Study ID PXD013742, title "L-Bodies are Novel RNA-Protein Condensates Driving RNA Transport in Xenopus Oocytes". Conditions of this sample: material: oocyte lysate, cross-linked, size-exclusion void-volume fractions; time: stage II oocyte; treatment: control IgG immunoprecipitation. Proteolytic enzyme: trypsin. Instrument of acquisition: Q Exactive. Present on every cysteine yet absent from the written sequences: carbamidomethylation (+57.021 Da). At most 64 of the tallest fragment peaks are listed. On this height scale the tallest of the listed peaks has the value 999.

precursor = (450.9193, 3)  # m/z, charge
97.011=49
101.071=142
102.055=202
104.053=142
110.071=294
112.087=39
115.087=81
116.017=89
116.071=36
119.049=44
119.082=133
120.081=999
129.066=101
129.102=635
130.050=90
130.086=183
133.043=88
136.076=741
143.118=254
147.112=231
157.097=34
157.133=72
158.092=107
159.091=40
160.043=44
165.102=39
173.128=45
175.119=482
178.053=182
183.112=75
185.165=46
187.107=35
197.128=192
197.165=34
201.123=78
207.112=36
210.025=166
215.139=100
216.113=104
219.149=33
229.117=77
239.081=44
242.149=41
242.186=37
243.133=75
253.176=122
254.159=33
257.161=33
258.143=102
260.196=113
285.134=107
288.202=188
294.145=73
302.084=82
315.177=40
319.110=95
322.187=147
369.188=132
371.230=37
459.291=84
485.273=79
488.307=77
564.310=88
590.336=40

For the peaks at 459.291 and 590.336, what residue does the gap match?
The observed gap, 131.045, agrees with the residue mass of methionine (M), 131.040.

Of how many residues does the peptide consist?
Residue count: 11.

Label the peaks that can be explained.
147.11,y1
459.29,y4
590.34,y5
242.19,b2
485.27,b4
129.10,y1-H2O
130.09,y1-NH3
257.16,y2-H2O
258.14,y2-NH3
371.23,y3-NH3
101.07,immonium Q
104.05,immonium M
136.08,immonium Y

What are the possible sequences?
1. KLQDLYMALQK, probability 99%

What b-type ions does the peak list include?
b2 and b4.

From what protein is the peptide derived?
ATP-dependent RNA helicase dhx29 (dhx29, A3KMI0), residues 121 to 131.